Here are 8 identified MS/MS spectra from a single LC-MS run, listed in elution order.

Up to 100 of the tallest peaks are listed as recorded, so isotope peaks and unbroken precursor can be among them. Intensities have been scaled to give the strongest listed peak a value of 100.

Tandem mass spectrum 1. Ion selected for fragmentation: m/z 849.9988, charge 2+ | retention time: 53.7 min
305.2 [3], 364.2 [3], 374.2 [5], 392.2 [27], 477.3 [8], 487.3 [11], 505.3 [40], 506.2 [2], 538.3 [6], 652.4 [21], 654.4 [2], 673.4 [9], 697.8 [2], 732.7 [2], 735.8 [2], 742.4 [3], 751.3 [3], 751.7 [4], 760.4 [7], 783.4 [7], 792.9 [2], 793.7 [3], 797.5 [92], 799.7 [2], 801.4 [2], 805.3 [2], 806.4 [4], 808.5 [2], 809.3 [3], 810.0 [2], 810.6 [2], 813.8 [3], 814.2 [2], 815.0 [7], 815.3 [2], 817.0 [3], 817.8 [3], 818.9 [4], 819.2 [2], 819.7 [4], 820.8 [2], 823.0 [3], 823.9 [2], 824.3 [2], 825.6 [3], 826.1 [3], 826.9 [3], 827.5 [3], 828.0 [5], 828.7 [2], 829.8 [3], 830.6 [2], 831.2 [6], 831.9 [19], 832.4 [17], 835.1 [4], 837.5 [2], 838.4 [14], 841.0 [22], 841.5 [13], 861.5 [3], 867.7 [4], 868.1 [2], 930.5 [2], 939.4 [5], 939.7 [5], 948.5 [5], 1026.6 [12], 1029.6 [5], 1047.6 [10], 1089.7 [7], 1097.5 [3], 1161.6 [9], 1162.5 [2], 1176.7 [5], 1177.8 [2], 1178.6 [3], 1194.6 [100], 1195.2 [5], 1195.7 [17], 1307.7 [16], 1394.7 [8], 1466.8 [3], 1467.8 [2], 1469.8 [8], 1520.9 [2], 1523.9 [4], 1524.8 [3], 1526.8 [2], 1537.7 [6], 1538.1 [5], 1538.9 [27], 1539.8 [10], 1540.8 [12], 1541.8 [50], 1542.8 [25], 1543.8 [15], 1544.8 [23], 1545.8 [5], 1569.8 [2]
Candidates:
  (tmtpro)-SLPASTSVNK(tmtpro)S | 99%
Mods: a TMTpro tag on the N-terminus and a TMTpro tag on K10; Theoretical neutral mass: 1697.9809 Da; Cleavage: one end was not made by the enzyme
Explained peaks:
- a1, 364.2
- b1, 392.2
- a2, 477.3
- b2-H2O, 487.3
- b2, 505.3
- b2 13C, 506.2
- y2, 538.3
- y3, 652.4
- b4, 673.4
- b5-H2O, 742.4
- y4, 751.3
- b5, 760.4
- b10++, 797.5
- y5, 838.4
- p-H2O++, 841.0
- b6, 861.5
- b7-H2O, 930.5
- b7, 948.5
- y7, 1026.6
- b8-H2O, 1029.6
- b8, 1047.6
- y8, 1097.5
- b9, 1161.6
- b9 13C, 1162.5
- y9-H2O, 1176.7
- y9-H2O 13C, 1177.8
- y9, 1194.6
- y10, 1307.7

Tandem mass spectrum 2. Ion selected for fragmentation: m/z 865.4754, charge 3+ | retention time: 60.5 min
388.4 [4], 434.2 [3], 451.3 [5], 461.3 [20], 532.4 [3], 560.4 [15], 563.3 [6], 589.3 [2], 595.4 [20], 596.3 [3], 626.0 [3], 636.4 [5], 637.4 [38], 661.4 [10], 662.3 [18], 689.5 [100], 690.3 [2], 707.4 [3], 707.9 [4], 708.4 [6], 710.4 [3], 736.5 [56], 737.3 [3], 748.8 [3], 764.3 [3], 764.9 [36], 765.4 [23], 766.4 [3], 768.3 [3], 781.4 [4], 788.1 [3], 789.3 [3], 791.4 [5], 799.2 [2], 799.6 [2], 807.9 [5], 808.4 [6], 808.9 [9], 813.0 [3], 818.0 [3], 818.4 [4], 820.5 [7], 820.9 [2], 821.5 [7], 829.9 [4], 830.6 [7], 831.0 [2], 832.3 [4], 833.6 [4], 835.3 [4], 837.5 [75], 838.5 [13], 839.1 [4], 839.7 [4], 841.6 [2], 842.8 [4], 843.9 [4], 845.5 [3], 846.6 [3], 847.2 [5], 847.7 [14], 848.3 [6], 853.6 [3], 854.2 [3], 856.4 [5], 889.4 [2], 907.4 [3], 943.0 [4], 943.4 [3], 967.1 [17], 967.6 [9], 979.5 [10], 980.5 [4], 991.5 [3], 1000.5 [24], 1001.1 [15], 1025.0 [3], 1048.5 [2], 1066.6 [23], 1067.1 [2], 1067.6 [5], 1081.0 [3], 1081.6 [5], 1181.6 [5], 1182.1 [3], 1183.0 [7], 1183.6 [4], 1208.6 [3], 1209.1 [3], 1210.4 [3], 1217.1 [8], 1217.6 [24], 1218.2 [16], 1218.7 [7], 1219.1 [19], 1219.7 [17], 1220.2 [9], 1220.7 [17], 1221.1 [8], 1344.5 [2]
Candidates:
  (tmtpro)-EIN(deam)GVK(tmtpro)YDSPTADGSK(tmtpro) | 95%
Mods: a TMTpro tag on the N-terminus, deamidation on N3, a TMTpro tag on K6 and a TMTpro tag on K16; Theoretical neutral mass: 2593.4057 Da
Explained peaks:
- y1, 451.3
- y3, 595.4
- y3 13C, 596.3
- b3, 662.3
- y4, 710.4
- b8++, 764.9
- y5, 781.4
- b9++, 808.9
- b5, 818.4
- y13++, 967.1
- y7, 979.5
- y7 13C, 980.5
- b13++, 1000.5
- y8, 1066.6
- y9, 1181.6

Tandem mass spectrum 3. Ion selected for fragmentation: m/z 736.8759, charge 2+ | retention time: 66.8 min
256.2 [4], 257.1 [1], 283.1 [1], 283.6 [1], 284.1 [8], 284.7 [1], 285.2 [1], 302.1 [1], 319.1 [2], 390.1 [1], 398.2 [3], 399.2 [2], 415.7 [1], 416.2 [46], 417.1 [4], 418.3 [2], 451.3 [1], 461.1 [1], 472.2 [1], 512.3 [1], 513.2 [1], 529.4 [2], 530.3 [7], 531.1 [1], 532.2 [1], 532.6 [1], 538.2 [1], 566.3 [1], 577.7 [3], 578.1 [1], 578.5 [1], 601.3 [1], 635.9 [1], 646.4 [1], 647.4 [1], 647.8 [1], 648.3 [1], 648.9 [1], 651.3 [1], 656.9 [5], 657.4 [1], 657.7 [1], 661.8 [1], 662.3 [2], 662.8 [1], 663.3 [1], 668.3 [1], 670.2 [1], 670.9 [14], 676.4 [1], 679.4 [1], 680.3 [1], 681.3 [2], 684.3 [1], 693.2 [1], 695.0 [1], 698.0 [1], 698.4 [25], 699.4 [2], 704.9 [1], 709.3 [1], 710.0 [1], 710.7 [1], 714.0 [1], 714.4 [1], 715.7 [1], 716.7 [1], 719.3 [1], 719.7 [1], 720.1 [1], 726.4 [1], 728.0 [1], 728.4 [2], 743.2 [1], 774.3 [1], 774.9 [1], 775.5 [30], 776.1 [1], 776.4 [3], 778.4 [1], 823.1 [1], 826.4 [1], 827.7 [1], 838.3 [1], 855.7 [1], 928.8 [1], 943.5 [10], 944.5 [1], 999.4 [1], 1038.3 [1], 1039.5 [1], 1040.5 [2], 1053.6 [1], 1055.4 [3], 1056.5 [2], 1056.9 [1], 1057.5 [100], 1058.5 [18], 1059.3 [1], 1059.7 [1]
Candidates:
  (tmtpro)-INDQPANPWN | 99%
Mods: a TMTpro tag on the N-terminus; Theoretical neutral mass: 1471.7380 Da; Cleavage: one end was not made by the enzyme
Explained peaks:
- y3-H2O, 398.2
- y3, 416.2
- y3 13C, 417.1
- y4, 530.3
- y4 13C, 531.1
- y6-NH3, 681.3
- y6, 698.4
- y6 13C, 699.4
- b4, 775.5
- b6, 943.5
- b6 13C, 944.5
- y9, 1055.4
- y9 13C, 1056.5
- b7, 1057.5
- b7 13C, 1058.5

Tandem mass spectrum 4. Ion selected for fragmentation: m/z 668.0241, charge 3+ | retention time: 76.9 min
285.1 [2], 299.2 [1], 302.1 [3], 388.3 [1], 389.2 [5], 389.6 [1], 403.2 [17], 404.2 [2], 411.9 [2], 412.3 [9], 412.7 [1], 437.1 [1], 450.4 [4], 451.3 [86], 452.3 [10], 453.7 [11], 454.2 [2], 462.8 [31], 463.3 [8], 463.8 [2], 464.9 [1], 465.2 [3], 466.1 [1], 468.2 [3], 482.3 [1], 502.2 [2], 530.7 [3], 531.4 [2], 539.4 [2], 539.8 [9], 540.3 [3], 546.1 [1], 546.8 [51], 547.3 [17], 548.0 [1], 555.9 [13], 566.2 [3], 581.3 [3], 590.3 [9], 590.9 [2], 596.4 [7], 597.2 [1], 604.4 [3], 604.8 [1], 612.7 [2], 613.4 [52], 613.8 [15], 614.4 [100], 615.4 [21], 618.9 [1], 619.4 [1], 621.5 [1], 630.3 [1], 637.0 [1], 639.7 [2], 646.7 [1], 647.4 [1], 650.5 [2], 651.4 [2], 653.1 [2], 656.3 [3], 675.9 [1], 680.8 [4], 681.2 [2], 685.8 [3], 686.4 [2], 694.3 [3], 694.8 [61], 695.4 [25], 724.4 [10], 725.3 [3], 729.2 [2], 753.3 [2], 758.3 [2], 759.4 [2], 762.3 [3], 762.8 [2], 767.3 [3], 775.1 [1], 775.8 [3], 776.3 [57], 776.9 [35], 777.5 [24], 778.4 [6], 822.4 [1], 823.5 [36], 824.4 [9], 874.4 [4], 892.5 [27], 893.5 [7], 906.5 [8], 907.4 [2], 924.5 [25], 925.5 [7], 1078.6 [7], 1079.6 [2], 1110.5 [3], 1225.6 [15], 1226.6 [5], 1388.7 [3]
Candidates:
  (tmtpro)-YGAQVTWDYYK(tmtpro) | 99%
Mods: a TMTpro tag on the N-terminus and a TMTpro tag on K11; Theoretical neutral mass: 2001.0493 Da; Cleavage: one end was not made by the enzyme
Explained peaks:
- y3++, 389.2
- b5-H2O++, 403.2
- b5++, 412.3
- y1, 451.3
- y1 13C, 452.3
- b6-H2O++, 453.7
- b6++, 462.8
- b1, 468.2
- y5-H2O++, 530.7
- y5++, 539.8
- b7-H2O++, 546.8
- b7++, 555.9
- y6-H2O++, 581.3
- y6++, 590.3
- b8-H2O++, 604.4
- b8++, 613.4
- y2, 614.4
- y2 13C, 615.4
- b9-H2O++, 685.8
- b9++, 694.8
- b4, 724.4
- b4 13C, 725.3
- b10-H2O++, 767.3
- b10++, 776.3
- y3, 777.5
- y3 13C, 778.4
- b5, 823.5
- b5 13C, 824.4
- y4-H2O, 874.4
- y4, 892.5
- y4 13C, 893.5
- b6-H2O, 906.5
- b6-H2O 13C, 907.4
- b6, 924.5
- b6 13C, 925.5
- y5, 1078.6
- y5 13C, 1079.6
- b7, 1110.5
- b8, 1225.6
- b8 13C, 1226.6
- b9, 1388.7

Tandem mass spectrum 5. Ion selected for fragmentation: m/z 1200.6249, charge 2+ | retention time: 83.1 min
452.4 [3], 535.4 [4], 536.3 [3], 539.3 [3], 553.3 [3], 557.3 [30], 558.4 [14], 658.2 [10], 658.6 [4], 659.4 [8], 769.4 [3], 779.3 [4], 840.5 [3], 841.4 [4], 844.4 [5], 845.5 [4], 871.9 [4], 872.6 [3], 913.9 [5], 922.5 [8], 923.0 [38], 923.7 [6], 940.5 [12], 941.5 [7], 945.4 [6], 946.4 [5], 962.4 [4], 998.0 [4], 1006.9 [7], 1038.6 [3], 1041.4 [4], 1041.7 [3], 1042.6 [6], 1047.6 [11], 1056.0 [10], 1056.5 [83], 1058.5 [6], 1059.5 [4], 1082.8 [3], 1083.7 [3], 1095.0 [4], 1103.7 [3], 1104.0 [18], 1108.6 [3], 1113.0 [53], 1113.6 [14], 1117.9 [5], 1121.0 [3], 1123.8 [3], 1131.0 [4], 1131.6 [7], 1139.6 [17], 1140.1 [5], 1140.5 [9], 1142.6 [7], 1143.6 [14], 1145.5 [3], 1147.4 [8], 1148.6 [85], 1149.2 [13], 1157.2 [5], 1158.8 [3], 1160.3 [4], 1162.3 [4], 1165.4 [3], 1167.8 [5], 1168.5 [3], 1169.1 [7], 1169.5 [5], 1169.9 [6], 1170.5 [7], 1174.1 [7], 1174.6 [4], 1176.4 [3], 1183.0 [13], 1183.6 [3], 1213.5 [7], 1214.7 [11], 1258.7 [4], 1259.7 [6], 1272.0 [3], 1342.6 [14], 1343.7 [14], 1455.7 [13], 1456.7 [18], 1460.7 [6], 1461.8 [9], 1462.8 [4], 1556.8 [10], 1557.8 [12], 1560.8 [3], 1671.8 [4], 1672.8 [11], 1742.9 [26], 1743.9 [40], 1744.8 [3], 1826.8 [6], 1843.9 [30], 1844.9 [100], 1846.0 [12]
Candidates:
  (tmtpro)-GYATGSVTTAELTDATPAVLAS | 90%
Mods: a TMTpro tag on the N-terminus; Theoretical neutral mass: 2399.2392 Da; Cleavage: one end was not made by the enzyme
Explained peaks:
- y6-H2O, 539.3
- y6, 557.3
- y6 13C, 558.4
- y7, 658.2
- b6, 841.4
- y9, 844.4
- y9 13C, 845.5
- b7-H2O, 922.5
- b7, 940.5
- b7 13C, 941.5
- y10, 945.4
- y10 13C, 946.4
- y11, 1058.5
- y11 13C, 1059.5
- b9, 1142.6
- y12-H2O, 1169.5
- b10, 1213.5
- y13, 1258.7
- b11, 1342.6
- b11 13C, 1343.7
- b12, 1455.7
- y15, 1460.7
- b13, 1556.8
- b14, 1671.8
- b15, 1742.9
- b16, 1843.9

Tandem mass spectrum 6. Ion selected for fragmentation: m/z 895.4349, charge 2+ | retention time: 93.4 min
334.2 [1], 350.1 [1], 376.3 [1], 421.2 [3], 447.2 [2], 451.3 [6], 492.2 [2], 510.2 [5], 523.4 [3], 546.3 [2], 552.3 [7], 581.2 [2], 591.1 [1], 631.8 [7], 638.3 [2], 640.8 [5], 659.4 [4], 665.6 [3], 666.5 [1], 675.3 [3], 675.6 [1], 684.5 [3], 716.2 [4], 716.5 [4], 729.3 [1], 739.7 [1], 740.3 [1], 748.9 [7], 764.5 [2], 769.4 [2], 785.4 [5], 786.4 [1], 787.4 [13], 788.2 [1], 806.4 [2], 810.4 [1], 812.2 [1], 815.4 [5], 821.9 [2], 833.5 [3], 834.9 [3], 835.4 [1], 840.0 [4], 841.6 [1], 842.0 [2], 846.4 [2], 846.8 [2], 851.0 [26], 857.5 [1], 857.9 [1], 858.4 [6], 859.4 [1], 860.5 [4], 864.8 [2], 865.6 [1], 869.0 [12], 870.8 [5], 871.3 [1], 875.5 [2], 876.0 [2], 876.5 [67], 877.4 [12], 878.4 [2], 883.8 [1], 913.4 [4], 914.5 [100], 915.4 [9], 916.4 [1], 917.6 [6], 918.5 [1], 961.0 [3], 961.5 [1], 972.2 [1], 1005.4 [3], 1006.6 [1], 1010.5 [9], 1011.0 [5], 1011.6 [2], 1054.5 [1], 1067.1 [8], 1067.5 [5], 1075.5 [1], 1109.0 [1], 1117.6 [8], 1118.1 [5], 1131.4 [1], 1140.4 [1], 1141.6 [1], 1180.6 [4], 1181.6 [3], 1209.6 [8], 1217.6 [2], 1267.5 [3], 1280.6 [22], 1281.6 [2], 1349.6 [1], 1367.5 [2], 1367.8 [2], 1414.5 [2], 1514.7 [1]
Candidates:
  (tmtpro)-AFDFEPPTASFDAA | 99%
Mods: a TMTpro tag on the N-terminus; Theoretical neutral mass: 1788.8531 Da; Cleavage: one end was not made by the enzyme
Explained peaks:
- y5-H2O, 492.2
- y5, 510.2
- b2, 523.4
- b4, 785.4
- b4 13C, 786.4
- y9-H2O, 858.4
- y9-H2O 13C, 859.4
- y9, 876.5
- y9 13C, 877.4
- b5, 914.5
- b5 13C, 915.4
- y10, 1005.4
- y10 13C, 1006.6
- b8, 1209.6
- y12, 1267.5
- b9, 1280.6
- b9 13C, 1281.6
- b10, 1367.5

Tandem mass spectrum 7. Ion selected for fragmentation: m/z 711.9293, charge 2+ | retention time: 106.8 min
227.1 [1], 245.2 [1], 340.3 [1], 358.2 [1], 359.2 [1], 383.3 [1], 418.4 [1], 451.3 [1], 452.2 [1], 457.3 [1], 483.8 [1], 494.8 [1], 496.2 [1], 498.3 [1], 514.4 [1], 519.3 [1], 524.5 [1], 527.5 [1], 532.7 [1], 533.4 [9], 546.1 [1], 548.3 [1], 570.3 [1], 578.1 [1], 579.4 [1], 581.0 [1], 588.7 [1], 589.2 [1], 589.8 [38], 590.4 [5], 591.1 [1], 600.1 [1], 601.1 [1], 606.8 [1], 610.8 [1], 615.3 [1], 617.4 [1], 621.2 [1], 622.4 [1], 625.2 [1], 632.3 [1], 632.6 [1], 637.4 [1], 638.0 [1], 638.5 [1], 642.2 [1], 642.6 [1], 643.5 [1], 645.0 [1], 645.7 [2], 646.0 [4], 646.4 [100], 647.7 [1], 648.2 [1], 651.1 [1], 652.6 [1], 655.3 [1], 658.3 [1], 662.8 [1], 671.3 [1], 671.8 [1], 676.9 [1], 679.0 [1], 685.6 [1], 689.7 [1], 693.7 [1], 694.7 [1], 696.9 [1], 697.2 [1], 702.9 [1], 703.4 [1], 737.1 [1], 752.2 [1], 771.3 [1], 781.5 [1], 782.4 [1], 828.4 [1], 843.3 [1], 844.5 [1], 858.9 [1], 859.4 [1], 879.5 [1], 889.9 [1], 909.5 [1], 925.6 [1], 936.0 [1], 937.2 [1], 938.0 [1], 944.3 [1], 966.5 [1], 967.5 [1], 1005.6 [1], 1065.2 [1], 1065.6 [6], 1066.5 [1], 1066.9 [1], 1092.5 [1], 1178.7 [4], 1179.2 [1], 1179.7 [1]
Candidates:
  (tmtpro)-LSFEQGVLIL | 90%
Mods: a TMTpro tag on the N-terminus; Theoretical neutral mass: 1421.8455 Da; Cleavage: one end was not made by the enzyme
Explained peaks:
- b7++, 533.4
- b7, 1065.6
- b7 13C, 1066.5
- b8, 1178.7

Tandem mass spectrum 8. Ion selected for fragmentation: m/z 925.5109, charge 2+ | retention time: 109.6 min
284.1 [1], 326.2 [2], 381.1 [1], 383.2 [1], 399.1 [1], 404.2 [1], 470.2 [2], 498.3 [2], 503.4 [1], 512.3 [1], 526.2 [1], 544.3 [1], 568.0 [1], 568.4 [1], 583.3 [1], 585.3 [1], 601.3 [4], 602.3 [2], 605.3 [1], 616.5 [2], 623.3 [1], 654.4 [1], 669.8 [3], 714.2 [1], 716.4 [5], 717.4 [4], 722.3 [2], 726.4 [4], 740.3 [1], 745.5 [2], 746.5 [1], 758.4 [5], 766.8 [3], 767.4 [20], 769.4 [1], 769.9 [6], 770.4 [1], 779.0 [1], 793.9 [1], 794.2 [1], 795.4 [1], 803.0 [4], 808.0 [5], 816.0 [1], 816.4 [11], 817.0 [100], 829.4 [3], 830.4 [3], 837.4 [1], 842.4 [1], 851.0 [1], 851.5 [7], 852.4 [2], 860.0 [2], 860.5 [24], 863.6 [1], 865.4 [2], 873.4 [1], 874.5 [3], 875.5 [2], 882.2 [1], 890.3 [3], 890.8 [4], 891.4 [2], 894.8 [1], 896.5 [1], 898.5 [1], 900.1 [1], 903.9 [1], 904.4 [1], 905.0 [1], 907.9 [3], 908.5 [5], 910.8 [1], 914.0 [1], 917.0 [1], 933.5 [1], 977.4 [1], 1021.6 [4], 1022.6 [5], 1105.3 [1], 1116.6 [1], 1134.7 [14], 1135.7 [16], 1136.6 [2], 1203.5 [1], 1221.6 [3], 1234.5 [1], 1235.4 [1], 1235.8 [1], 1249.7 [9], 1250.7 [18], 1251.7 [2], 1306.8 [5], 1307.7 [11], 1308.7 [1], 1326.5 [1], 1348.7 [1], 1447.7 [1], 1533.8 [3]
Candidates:
  (tmtpro)-VVIEEFLDGPEVSL | 90%
Mods: a TMTpro tag on the N-terminus; Theoretical neutral mass: 1849.0045 Da; Cleavage: one end was not made by the enzyme
Explained peaks:
- y6, 601.3
- y7, 716.4
- y8, 829.4
- b5, 874.5
- b5 13C, 875.5
- b6, 1021.6
- b7, 1134.7
- b8, 1249.7
- b9, 1306.8

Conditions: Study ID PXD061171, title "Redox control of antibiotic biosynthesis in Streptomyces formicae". Sample from Streptomyces formicae. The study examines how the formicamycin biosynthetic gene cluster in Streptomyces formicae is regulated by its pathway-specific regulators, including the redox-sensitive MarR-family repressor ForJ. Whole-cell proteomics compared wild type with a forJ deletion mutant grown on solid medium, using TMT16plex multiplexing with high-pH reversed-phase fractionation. Sample conditions: material: whole-cell biomass; medium: SFM agar; time: 5 days growth. Cleavage enzyme: trypsin. MS instrument: Orbitrap Eclipse | fragmentation: CID. Fragment masses are of low resolution, good to about 0.5 m/z.